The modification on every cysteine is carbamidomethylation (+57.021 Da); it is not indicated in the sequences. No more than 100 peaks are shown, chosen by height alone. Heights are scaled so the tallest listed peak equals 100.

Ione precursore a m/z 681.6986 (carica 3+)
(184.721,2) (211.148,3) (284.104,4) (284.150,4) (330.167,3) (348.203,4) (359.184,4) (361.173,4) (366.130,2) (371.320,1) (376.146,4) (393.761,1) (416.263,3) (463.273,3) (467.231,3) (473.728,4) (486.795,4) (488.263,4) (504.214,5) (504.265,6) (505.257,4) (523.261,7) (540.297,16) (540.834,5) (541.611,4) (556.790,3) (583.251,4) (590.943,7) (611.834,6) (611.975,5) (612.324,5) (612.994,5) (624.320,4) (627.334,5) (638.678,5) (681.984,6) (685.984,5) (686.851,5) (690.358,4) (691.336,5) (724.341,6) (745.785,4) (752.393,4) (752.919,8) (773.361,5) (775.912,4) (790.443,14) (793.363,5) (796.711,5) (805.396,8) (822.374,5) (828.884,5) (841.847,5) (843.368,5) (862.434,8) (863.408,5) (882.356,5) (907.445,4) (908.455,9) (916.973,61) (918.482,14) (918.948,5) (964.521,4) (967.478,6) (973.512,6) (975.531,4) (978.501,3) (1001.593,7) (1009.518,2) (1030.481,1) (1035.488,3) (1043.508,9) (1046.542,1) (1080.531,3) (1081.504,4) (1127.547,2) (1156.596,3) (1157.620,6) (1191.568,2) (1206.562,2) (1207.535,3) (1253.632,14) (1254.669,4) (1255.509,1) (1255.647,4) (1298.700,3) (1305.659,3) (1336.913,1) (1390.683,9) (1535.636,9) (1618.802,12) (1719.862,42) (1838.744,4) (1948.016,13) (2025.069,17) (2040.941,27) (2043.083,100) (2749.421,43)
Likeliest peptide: PILTDIHPLHTTAESLER
Assignment confidence: near certain
PTMs: none; Formula: C90H147N25O29; Mass error: -2.8 ppm; Explained intensity: 44%; Protein: Disintegrin and metalloproteinase domain-containing protein 7 (Adam7, O35227); Location: 726-743; Organism: Mus musculus; Observed mass: 2042.074 Da; Cleavage: one end was not made by the enzyme; Order not shown by the fragments: H10-T11, T12-E14, S15-R18
Fragment matches:
- 211.148: b(2)
- 348.203: int. IHP
- 504.265: y(4)
- 540.297: b(5)
- 627.334: y(11)²⁺
- 686.851: y(12)-H2O²⁺
- 752.393: y(13)²⁺
- 790.443: b(7)
- 805.396: y(7)
- 908.455: y(16)-NH3²⁺
- 916.973: y(16)²⁺
- 964.521: y(17)-H2O²⁺
- 973.512: y(17)²⁺
- 1043.508: y(9)
- 1156.596: y(10)
- 1253.632: y(11)
- 1390.683: y(12)
- 1618.802: y(14)
- 1719.862: y(15)
- 2043.083: prec

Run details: The analysed material came from Mus musculus. The sample: material: sperm from caudal epididymis; time: 8 weeks old; multiplexed genotypes: Tmem232 knockout and wild type. The enzyme used for digestion was trypsin. Source instrument: timsTOF Pro. Charge deconvolution was applied to those fragments whose charge was readable.